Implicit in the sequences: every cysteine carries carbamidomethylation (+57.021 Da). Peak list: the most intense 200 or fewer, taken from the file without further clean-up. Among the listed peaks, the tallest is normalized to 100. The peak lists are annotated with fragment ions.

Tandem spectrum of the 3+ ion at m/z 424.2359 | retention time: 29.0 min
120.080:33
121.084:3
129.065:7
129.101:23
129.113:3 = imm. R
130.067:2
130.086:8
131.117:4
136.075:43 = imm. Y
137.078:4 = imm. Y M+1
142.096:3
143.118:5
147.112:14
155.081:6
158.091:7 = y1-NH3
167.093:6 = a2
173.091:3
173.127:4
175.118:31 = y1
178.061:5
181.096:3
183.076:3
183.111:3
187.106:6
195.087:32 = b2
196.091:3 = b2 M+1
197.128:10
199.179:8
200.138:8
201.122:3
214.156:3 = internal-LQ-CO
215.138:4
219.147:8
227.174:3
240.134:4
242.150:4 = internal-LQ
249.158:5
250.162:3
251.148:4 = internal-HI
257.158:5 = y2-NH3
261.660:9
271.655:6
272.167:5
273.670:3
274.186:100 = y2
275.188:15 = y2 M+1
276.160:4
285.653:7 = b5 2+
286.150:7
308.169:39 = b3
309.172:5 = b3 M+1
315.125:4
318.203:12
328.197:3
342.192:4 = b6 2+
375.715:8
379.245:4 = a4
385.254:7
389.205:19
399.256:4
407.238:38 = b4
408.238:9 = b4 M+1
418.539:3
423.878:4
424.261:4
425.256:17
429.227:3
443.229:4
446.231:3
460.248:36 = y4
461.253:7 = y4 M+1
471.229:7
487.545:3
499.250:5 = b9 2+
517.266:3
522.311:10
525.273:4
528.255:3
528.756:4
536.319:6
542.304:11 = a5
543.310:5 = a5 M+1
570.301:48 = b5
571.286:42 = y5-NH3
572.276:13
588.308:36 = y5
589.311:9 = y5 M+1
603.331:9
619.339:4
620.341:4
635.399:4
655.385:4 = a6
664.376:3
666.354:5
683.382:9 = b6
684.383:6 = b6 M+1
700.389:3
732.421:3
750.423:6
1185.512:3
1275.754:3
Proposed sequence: GHIVYLQADVR
Match probability: 99%
Mods: none
Precursor mass error: +2.3 ppm
Measured neutral mass: 1269.686 Da

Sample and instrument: The material is from Caenorhabditis elegans. Conditions of this sample: material: embryos; treatment: heat stress (26 °C); extract: GFP-Trap immunoprecipitation. The digesting enzyme was trypsin. Peptides were fragmented with HCD and the spectra were recorded on Orbitrap Exploris 480.